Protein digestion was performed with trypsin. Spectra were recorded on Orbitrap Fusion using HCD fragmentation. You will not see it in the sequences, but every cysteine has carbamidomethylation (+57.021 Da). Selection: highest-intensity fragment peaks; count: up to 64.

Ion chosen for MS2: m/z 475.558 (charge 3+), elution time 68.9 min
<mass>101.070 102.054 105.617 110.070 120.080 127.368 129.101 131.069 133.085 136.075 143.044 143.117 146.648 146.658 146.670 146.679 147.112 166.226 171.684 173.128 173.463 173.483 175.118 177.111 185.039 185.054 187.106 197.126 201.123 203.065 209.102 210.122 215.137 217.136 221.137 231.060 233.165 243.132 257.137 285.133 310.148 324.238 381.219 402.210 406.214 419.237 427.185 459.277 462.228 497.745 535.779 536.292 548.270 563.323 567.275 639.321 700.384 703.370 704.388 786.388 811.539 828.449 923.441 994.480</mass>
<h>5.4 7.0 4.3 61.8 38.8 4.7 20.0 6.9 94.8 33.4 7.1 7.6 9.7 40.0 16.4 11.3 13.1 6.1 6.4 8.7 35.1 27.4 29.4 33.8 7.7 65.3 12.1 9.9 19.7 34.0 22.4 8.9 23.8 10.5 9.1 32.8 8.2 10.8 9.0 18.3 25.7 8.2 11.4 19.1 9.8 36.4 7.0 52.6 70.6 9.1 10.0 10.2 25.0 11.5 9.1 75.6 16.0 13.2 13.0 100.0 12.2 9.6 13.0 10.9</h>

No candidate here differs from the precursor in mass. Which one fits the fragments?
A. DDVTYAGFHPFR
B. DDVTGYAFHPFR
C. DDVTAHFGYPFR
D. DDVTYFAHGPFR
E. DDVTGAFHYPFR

DDVTAHFGYPFR, listed as C. The counts of b and y ions that match are 8 for A, 8 for B, 11 for C, 7 for D and 7 for E.

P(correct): 0.99
Marked peaks: imm H (110.070); imm F (120.080); imm Y (136.075); int(VT-CO) (173.128); y1 (175.118); int(VT) (201.123); a2 (203.065); int(AH) (209.102); y3(2+) (210.122); b2 (231.060); int(HF-CO) (257.137); int(HF) (285.133); int(TAH) (310.148); y3-NH3 (402.210); y3 (419.237); y7(2+) (462.228); y8(2+) (497.745); y9(2+) (548.270); y5 (639.321); y6 (786.388); y7 (923.441); y8 (994.480)